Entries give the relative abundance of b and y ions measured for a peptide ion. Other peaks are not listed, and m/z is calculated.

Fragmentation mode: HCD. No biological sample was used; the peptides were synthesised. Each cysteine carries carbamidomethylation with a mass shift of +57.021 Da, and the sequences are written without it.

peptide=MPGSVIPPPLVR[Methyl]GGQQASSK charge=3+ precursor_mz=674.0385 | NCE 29
[229.101,2] "b2";[234.145,1] "y2"
[286.122,2] "b3";[321.177,1] "y3"
[373.154,3] "b4";[472.222,6] "b5"
[585.307,7] "b6";[621.352,2] "y12^2"
[669.878,9] "y13^2";[718.404,100] "y14^2"
[774.946,21] "y15^2";[824.481,4] "y16^2"
[867.997,3] "y17^2";[896.507,6] "y18^2"
[945.034,2] "y19^2";[1338.749,2] "y13"
[1435.802,3] "y14"

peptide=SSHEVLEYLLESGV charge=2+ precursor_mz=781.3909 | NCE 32
[118.086,16] "y1";[175.108,34] "y2"
[262.140,28] "y3";[391.182,9] "y4"
[441.173,24] "b4";[473.219,27] "b8^2"
[504.266,5] "y5";[529.761,31] "b9^2"
[540.241,30] "b5";[586.303,7] "b10^2"
[653.325,24] "b6";[782.368,55] "b7"
[945.431,100] "b8";[1058.515,83] "b9"
[1171.599,15] "b10";[1300.642,6] "b11"

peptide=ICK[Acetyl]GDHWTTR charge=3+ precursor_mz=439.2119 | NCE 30
[175.119,10] "y1";[274.122,4] "b2"
[276.167,6] "y2";[350.680,10] "y5^2"
[377.214,23] "y3";[436.704,14] "y7^2"
[521.757,73] "y8^2";[563.294,31] "y4"
[571.258,1] "b9^2";[601.772,100] "y9^2"
[700.353,22] "y5";[753.335,2] "b6"
[815.379,5] "y6";[872.401,37] "y7"
[1042.506,2] "y8"

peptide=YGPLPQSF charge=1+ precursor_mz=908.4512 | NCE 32
[166.086,3] "y1";[221.092,2] "b2"
[318.145,24] "b3";[381.177,6] "y3"
[431.229,5] "b4";[478.230,100] "y4"
[528.282,3] "b5";[591.314,3] "y5"
[656.340,3] "b6";[688.366,6] "y6"
[743.372,2] "b7";[745.388,2] "y7"

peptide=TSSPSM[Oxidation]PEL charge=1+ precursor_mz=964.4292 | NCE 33
[261.145,6] "y2";[358.197,100] "y3"
[460.204,9] "b5";[505.233,22] "y4"
[592.265,4] "y5";[607.239,8] "b6"
[689.317,42] "y6";[776.349,15] "y7"

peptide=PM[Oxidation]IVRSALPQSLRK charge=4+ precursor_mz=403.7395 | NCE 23
[364.724,22] "y6^2";[386.213,33] "b7^2"
[416.298,11] "y3";[442.755,100] "b8^2"
[456.621,22] "y12^3";[500.301,11] "y9^2"
[503.330,56] "y4";[505.633,22] "y13^3"

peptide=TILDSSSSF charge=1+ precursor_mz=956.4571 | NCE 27
[166.086,6] "y1";[215.139,100] "b2"
[253.118,18] "y2";[328.223,28] "b3"
[340.150,23] "y3";[427.182,11] "y4"
[443.250,70] "b4";[514.214,27] "y5"
[530.282,63] "b5";[617.314,23] "b6"
[629.241,21] "y6";[704.346,18] "b7"
[742.325,74] "y7";[791.378,17] "b8"

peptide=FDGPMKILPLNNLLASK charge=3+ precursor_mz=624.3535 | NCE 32
[147.113,10] "y1";[234.145,28] "y2"
[263.103,44] "b2";[305.182,35] "y3"
[320.124,9] "b3";[395.202,4] "b7^2"
[417.177,2] "b4";[418.266,36] "y4"
[451.744,4] "b8^2";[485.290,54] "y9^2"
[500.270,8] "b9^2";[531.350,15] "y5"
[541.832,4] "y10^2";[548.217,10] "b5"
[556.812,2] "b10^2";[645.393,26] "y6"
[662.422,4] "y12^2";[670.855,4] "b12^2"
[676.312,18] "b6";[727.397,5] "b13^2"
[759.436,73] "y7";[776.468,3] "y14^2"
[789.396,67] "b7";[804.979,29] "y15^2"
[862.492,17] "y16^2";[872.520,29] "y8"
[902.480,47] "b8";[969.573,100] "y9"
[999.533,2] "b9";[1082.657,20] "y10"
[1112.617,5] "b10";[1195.741,12] "y11"
[1323.836,2] "y12"